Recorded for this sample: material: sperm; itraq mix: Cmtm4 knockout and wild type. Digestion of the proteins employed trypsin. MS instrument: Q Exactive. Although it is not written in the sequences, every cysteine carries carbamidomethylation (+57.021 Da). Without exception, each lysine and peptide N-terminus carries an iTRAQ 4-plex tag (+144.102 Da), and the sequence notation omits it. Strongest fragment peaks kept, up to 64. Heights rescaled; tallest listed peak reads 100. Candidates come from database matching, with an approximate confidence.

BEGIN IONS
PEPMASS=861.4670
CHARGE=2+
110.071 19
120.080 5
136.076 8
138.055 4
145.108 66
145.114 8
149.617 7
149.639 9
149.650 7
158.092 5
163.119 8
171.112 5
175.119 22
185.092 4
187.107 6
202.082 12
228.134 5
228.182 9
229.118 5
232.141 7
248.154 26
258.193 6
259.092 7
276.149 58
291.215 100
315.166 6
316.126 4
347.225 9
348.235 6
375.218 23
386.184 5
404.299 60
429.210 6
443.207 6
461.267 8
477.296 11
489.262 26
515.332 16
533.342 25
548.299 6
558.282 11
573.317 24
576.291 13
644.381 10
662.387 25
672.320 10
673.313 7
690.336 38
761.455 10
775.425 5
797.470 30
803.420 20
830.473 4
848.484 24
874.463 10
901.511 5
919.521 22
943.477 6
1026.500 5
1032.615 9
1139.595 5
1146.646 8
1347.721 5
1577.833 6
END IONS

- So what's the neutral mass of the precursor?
  The calculation (m/z − 1.00728) × 2 returns 1720.919 Da.

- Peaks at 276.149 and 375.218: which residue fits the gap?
  Here the gap is 99.069, a match for valine (V) with its residue mass of 99.068.

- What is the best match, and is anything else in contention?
  1) MVNSNLASVEELK | almost certain, 99%

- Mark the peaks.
  291.22 y1 | 404.30 y2 | 533.34 y3 | 662.39 y4 | 761.46 y5 | 848.48 y6 | 919.52 y7 | 1032.62 y8 | 1146.65 y9 | 1347.72 y11 | 276.15 b1 | 375.22 b2 | 489.26 b3 | 576.29 b4 | 690.34 b5 | 803.42 b6 | 874.46 b7 | 515.33 y3-H2O | 644.38 y4-H2O | 830.47 y6-H2O | 901.51 y7-H2O | 558.28 b4-H2O | 672.32 b5-H2O | 673.31 b5-NH3 | 943.48 b8-H2O | 248.15 a1 | 347.23 a2 | 461.27 a3 | 548.30 a4 | 775.43 a6 | 187.11 SV internal | 202.08 NS internal | 228.13 NL internal | 229.12 VE internal | 259.09 EE internal | 315.17 SNL internal | 316.13 NSN internal | 429.21 NSNL internal | 145.11 cleaved tag

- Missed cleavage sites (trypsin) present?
  No missed sites.

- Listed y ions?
  y1, y2, y3, y4, y5, y6, y7, y8, y9 and y11.

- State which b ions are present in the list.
  b1, b2, b3, b4, b5, b6 and b7.

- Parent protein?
  Pyruvate dehydrogenase E1 component subunit alpha, somatic form, mitochondrial (Pdha1, P35486), residues 324 to 336.